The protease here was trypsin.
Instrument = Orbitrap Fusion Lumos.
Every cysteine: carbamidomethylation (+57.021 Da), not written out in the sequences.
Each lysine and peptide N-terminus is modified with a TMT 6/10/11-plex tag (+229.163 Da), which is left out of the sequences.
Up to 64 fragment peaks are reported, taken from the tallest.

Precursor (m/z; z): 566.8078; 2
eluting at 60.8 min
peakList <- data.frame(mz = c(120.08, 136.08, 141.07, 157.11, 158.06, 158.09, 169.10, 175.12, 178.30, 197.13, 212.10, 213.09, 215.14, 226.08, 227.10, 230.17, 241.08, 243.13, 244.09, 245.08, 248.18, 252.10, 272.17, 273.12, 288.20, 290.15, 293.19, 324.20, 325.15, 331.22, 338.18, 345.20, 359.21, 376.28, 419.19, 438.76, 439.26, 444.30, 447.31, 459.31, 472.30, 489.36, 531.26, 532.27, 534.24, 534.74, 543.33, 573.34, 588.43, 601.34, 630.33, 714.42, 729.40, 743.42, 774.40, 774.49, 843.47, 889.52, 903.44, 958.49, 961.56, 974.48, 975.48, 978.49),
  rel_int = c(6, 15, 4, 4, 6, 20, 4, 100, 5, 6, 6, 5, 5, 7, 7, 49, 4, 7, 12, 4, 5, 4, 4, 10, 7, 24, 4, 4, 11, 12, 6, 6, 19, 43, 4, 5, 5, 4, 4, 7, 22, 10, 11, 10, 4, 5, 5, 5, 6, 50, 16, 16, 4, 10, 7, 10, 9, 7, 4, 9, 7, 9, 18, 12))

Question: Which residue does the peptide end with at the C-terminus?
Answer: R (arginine).

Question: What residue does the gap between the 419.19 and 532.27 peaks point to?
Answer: The residue mass of leucine or isoleucine (L/I) is 113.08, which matches the gap of 113.08.

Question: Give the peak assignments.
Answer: y1-H2O 157.11, y1-NH3 158.09, y1 175.12, internal LE-CO 215.14, whole tag 230.17, internal LE 243.13, internal ED 245.08, y2-NH3 273.12, y2 290.15, a1 331.22, b1 359.21, y3 419.19, a2 444.30, b2 472.30, y4 532.27, a3 573.34, b3 601.34, b4 714.42, y6 774.40, b5 843.47, b6 958.49

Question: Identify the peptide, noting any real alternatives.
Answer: ELELEDR, 0.99

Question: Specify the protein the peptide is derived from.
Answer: [F-actin]-monooxygenase MICAL3 (Mical3, Q8CJ19), residues 1911 to 1917.

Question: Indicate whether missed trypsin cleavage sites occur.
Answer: It has none.